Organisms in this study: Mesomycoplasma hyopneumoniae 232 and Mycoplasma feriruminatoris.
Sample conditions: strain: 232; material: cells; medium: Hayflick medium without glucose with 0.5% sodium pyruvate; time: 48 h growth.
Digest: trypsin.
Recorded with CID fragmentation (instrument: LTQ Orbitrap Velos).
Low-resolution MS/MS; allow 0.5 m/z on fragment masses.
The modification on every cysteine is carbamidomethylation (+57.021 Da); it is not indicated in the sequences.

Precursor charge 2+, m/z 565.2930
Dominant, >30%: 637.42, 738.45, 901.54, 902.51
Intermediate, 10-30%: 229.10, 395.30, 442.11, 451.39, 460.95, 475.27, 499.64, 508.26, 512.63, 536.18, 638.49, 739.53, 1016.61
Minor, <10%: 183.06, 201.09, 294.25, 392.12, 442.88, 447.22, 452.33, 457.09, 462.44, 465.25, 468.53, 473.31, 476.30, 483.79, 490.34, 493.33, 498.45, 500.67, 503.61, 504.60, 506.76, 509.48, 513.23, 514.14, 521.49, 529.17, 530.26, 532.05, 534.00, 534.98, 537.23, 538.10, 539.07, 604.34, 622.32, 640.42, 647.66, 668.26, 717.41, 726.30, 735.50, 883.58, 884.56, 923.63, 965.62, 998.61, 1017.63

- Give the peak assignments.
  201.09 -> a2, 229.10 -> b2, 294.25 -> y2, 392.12 -> b3, 395.30 -> y3, 451.39 -> y7++, 465.25 -> a4, 475.27 -> b4-H2O, 476.30 -> b4-H2O isotope, 490.34 -> y4-H2O, 493.33 -> b4, 508.26 -> y4, 604.34 -> b5-H2O, 622.32 -> b5, 637.42 -> y5, 638.49 -> y5 isotope, 717.41 -> b6-H2O, 735.50 -> b6, 738.45 -> y6, 739.53 -> y6 isotope, 883.58 -> y7-H2O, 901.54 -> y7, 902.51 -> y7 isotope, 965.62 -> b8-H2O, 998.61 -> y8-H2O, 1016.61 -> y8, 1017.63 -> y8 isotope

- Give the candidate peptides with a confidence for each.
  LDYTEITFK
Confidence in the match: almost certain

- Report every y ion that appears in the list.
  y2, y3, y4, y5, y6, y7 and y8.

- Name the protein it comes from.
  Tyrosine--tRNA ligase (tyrS, Q601Y5, Mesomycoplasma hyopneumoniae), residues 324 to 332.

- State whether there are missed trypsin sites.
  There are none.